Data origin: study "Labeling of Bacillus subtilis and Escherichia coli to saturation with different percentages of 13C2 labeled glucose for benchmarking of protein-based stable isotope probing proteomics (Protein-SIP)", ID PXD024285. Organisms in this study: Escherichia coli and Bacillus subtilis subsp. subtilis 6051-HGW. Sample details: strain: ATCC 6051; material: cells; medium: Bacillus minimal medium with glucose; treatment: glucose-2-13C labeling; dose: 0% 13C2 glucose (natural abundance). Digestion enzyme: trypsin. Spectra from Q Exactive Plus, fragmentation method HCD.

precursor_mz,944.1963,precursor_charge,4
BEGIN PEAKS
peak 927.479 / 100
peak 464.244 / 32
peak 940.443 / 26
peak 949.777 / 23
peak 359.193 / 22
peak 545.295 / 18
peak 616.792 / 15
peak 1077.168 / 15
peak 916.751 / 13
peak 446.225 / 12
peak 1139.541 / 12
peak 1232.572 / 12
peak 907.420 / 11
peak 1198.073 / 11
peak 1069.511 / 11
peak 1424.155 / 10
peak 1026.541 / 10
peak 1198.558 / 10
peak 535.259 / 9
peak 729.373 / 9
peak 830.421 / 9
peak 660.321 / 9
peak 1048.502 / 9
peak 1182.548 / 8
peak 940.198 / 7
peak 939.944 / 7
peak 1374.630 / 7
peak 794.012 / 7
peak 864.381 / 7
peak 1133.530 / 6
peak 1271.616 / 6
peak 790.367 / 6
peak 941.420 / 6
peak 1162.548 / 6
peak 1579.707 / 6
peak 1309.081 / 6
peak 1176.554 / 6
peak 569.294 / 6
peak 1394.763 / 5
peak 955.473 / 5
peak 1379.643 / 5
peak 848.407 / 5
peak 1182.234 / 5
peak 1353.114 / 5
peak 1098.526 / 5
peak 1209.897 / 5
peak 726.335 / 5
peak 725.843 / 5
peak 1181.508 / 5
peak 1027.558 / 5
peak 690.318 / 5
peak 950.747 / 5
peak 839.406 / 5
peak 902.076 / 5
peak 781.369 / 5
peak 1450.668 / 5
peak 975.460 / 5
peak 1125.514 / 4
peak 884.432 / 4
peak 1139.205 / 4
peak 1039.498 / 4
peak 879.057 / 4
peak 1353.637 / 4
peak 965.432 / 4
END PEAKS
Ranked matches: {"MVLDRNPENYFAEVEQATFSPGTLVPGIDVSPDK plus a calcium ion in place of two protons (+37.947 Da), site not determined": 0.40, "something unlisted": 0.60}
Labelled peaks:
mz,ion
359.193,y3+
446.225,y4+
464.244,y9++
535.259,b9++
545.295,y5+
569.294,int. PGIDVS
616.792,b10++
660.321,y6+
690.318,b11++
725.843,b12++
729.373,b6+
781.369,b13-H2O++
790.367,b13++
830.421,y8+
927.479,y9+
939.944,prec-NH3++++
940.198,prec-NH3++++ isotope
940.443,prec-NH3++++ 2nd isotope
955.473,b8+
1026.541,y10+
1039.498,y20-H2O++
1048.502,y20++
1069.511,b9+
1162.548,y22++
1181.508,b20-H2O++
1198.073,y23++
1232.572,b10+
1271.616,y24++
1309.081,b23-H2O++
1374.630,b24++
1379.643,b11+
1394.763,y14+
1424.155,b25++
1450.668,b12+
1579.707,b13+